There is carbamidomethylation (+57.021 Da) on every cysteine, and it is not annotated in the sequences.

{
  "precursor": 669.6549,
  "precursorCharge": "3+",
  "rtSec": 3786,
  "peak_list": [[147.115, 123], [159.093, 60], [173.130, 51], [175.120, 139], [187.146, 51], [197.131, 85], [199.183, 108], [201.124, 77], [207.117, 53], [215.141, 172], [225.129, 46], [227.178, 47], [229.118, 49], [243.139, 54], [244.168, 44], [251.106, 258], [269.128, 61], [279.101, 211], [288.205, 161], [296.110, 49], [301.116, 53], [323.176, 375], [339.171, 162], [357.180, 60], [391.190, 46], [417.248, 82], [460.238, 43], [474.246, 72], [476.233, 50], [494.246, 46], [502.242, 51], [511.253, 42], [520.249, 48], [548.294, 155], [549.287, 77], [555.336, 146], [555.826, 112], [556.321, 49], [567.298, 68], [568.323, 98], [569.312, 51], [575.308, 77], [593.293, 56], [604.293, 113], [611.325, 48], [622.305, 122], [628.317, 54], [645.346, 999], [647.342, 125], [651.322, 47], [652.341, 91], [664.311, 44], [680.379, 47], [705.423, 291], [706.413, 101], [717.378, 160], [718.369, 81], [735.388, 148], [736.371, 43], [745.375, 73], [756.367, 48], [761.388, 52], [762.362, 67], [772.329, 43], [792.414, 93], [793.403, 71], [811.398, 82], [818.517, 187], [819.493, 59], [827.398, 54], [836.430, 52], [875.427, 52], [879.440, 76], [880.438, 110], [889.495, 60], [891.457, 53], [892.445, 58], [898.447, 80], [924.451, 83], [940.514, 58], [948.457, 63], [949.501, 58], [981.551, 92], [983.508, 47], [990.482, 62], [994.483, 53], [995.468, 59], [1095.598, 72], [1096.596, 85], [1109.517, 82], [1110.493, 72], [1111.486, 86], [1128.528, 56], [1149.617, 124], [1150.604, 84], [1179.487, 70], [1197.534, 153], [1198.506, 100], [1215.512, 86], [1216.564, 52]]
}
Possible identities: {"EQVHQLYDDSFPMEIR": "99%"}
Chemical formula: C88H131N23O29S
Error: +11.2 ppm
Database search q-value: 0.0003
Precursor neutral mass: 2005.943 Da
Specificity: one end was not made by the enzyme
Peak assignments: {"y5": 645.346, "y5^2": 323.176, "internal-YD-CO": 251.106, "internal-YD": 279.101, "internal-EI-CO": 215.141, "b3-H2O": 339.171, "y2": 288.205, "b6-H2O": 717.378, "y4": 548.294, "b10-H2O": 1197.534, "b6": 735.388, "y1": 175.120, "b5": 622.305, "b5-H2O": 604.293, "b7-H2O": 880.438, "b10-NH3": 1198.506, "y6": 792.414, "b9-NH3": 1111.486, "y9": 1109.517, "y3": 417.248, "b6-NH3": 718.369, "b7": 898.447, "y7": 879.440, "b9-H2O": 1110.493, "b3": 357.180, "b8-H2O": 995.468, "internal-EI": 243.139, "y5-NH3": 628.317, "y8": 994.483, "y14^2": 875.427, "b4-H2O": 476.233, "internal-QLYD": 520.249, "b4": 494.246}

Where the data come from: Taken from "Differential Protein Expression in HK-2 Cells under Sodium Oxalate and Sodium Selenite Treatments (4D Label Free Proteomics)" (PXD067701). This sample is of Homo sapiens origin. Conditions of this sample: strain: HK-2; material: cells. The digest was prepared with trypsin. The peptide ions were fragmented by HCD; the mass spectrometer was Q Exactive.